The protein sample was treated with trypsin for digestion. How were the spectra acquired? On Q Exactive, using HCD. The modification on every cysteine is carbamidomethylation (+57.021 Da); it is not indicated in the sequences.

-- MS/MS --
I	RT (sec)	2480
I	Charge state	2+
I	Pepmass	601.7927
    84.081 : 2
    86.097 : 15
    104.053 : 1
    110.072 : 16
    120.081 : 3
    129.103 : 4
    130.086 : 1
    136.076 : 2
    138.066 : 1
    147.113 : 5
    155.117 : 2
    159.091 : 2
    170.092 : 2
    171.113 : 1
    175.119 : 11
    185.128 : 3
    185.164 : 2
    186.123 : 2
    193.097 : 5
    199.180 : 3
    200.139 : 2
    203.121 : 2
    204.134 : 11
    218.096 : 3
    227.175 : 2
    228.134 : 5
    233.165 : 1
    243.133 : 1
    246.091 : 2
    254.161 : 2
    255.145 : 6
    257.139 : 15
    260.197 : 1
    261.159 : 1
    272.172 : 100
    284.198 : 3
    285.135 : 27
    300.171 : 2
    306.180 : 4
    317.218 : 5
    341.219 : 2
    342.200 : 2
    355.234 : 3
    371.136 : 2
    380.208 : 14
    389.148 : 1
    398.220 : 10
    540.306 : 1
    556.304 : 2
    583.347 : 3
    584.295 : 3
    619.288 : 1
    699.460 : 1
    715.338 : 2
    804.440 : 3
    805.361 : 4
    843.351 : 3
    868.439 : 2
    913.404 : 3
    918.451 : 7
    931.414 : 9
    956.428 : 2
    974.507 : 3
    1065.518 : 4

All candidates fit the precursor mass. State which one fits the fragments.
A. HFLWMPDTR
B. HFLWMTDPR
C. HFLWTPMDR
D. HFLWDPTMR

B, namely HFLWMTDPR. Matched b and y ions: 9 for A, 11 for B, 8 for C and 8 for D.

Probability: 99%
Ions assigned: 175.119: y1, 272.172: y2, 619.288: y5, 805.361: y6, 918.451: y7, 1065.518: y8, 285.135: b2, 398.220: b3, 584.295: b4, 715.338: b5, 931.414: b7, 254.161: y2-H2O, 255.145: y2-NH3, 380.208: b3-H2O, 913.404: b7-H2O, 257.139: a2, 556.304: a4, 233.165: int(FL-CO), 261.159: int(FL), 300.171: int(LW), 86.097: imm(L/I), 104.053: imm(M), 110.072: imm(H), 120.081: imm(F), 159.091: imm(W)